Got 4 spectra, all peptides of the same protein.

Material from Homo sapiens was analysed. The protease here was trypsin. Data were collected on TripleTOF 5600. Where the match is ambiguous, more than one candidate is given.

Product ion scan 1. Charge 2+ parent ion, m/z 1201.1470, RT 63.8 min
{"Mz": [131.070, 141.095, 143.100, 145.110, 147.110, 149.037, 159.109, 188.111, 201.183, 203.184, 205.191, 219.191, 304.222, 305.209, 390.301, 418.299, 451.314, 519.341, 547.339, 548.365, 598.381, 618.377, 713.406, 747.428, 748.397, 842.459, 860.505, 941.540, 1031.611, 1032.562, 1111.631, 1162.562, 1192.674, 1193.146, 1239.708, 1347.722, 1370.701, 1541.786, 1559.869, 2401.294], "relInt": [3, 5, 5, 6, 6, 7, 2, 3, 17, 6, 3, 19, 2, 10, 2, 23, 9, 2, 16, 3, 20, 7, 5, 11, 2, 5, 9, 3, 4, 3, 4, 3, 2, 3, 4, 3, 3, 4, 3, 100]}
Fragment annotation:
451.31	y(1) +K(itraq8)
598.38	y(2) +F
713.41	y(3) +D
842.46	y(4) +E
941.54	y(5) +V
1111.63	y(7) +GL
1239.71	y(8) +Q
1541.79	y(11) +GNM
418.30	b(1) +(itraq8)-L
547.34	b(2) +E
618.38	b(3) +A
747.43	b(4) +E
860.51	b(5) +L
1559.87	b(12)
390.30	a(1)
519.34	a(2)
2401.29	prec
Assignment: (itraq8)-LEAELGNMQGLVEDFK(itraq8)
Probability correct: 99%

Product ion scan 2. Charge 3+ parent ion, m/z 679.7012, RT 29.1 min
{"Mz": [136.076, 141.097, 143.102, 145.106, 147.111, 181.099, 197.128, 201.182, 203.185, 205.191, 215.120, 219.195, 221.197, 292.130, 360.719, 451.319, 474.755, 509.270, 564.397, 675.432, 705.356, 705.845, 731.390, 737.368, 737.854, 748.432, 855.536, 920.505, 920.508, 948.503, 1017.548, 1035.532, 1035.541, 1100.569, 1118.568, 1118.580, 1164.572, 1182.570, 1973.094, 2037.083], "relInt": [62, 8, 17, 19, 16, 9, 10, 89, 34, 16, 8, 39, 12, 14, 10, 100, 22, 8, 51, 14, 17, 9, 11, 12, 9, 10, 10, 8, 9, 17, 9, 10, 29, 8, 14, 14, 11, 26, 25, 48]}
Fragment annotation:
451.32	y(1) +K(itraq8)
564.40	y(2) +I
855.54	y(4) +YQ
748.43	b(4)
948.50	b(6) +AE
474.76	b(6)(2+)
1035.54	b(7) +S
1182.57	b(8) +M(ox)
675.43	y(3)-17
731.39	b(4)-17
509.27	b(7)-18(2+)
1118.58	b(8)-64
1164.57	b(8)-18
920.51	a(6)
2037.08	prec
292.13	int(YQ)
136.08	Imm-Y
Assignment: (itraq8)-SRAEAESM(ox)YQIK(itraq8)
Probability correct: 99%

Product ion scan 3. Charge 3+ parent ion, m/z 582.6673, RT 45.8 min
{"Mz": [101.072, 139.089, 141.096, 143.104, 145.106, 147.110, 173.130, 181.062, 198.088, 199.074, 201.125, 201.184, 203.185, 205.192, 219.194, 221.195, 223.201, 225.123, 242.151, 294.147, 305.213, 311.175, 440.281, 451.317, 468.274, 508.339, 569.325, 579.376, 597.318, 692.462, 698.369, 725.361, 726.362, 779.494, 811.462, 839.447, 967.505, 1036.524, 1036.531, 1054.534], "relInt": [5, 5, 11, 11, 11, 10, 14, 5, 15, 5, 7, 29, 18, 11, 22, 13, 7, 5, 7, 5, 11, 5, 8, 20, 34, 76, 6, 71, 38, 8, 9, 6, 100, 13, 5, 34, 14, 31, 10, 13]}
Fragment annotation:
451.32	y(1) +K(itraq8)
508.34	y(2) +G
579.38	y(3) +A
692.46	y(4) +L
779.49	y(5) +S
468.27	b(1) +(itraq8)-Y
597.32	b(2) +E
726.36	b(3) +E
839.45	b(4) +L
967.51	b(5) +Q
1054.53	b(6) +S
1036.52	b(6)-18
440.28	a(1)
569.33	a(2)
698.37	a(3)
173.13	int(SL-28)
201.13	int(SL)
242.15	int(LQ)
101.07	Imm-Q
305.21	intact tag
Assignment: (itraq8)-YEELQSLAGK(itraq8)
Probability correct: 99%

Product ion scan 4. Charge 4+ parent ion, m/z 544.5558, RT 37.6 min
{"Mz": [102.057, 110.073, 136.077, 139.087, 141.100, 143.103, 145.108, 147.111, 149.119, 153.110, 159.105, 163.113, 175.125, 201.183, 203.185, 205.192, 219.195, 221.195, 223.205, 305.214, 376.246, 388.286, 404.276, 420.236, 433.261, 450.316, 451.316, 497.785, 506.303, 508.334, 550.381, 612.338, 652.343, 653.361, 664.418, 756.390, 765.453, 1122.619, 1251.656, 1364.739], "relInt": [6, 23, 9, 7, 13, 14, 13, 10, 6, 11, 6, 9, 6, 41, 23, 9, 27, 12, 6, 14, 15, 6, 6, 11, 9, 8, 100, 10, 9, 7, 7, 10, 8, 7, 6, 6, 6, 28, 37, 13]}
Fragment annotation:
451.32	y(1) +K(itraq8)
550.38	y(2) +V
664.42	y(3) +N
433.26	b(1) +(itraq8)-Q
497.79	b(5)(2+)
1122.62	b(6) +Q
1251.66	b(7) +E
1364.74	b(8) +L
756.39	b(9)(2+) +M(ox)
136.08	Imm-Y
305.21	intact tag
Assignment: (itraq8)-QLREYQELM(ox)NVK(itraq8)
Probability correct: 99%

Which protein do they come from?
Keratin, type II cytoskeletal 8 (KRT8, P05787).

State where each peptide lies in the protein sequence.
LEAELGNMQGLVEDFK (161-176), SRAEAESMYQIK (274-285), YEELQSLAGK (286-295), QLREYQELMNVK (370-381).

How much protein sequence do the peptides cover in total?
Out of 483 residues, 50; that is 10%.